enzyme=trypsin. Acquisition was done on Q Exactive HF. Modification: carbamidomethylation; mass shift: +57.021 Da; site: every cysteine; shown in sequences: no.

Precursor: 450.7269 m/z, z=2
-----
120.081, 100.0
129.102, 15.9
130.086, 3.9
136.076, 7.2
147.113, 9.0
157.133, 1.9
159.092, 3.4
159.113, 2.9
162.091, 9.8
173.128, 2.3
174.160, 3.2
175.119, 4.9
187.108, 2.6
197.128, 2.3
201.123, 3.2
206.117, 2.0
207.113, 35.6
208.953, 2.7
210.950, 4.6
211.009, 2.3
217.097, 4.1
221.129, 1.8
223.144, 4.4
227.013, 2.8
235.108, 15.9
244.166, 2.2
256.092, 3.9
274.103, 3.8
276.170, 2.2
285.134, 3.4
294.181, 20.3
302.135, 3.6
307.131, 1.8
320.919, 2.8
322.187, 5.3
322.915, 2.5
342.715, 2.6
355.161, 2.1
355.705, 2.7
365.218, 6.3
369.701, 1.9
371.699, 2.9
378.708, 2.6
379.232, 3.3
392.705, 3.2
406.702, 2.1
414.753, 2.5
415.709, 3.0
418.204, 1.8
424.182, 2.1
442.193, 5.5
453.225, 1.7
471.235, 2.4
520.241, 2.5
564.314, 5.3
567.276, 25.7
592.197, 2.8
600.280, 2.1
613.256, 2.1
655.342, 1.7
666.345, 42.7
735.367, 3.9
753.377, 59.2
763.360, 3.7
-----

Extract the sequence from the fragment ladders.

Precursor: m/z 450.7269; charge: 2+; neutral mass: 899.439 Da.

Take water plus a proton (19.018) as the start and read the y series from the C-terminus:
y1 147.113: +128.095 = K
y2 294.181: +147.068 = F
y3 365.218: +71.037 = A
y5 567.276: +202.058 = a gap that fits A + M, or D + S (order open)
y6 666.345: +99.069 = V
y7 753.377: +87.032 = S
The last y ion falls 147.07 short of MH+, which corresponds to F

From these steps alone: FSV(202.058 Da)AFK.

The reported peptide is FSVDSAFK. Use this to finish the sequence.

The gap of 202.058 is DS, calculated 202.059.
Total: 899.439 Da calculated, 899.439 Da from the precursor.

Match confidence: confident
Matched peaks: 120.081 immonium F, 129.102 y1-H2O, 130.086 y1-NH3, 147.113 y1, 159.113 int(SV-CO), 187.108 int(SV), 207.113 a2, 217.097 b2-H2O, 235.108 b2, 256.092 int(DSA-H2O), 274.103 int(DSA), 276.170 y2-H2O, 294.181 y2, 302.135 int(SVD), 365.218 y3, 567.276 y5, 666.345 y6, 735.367 y7-H2O, 753.377 y7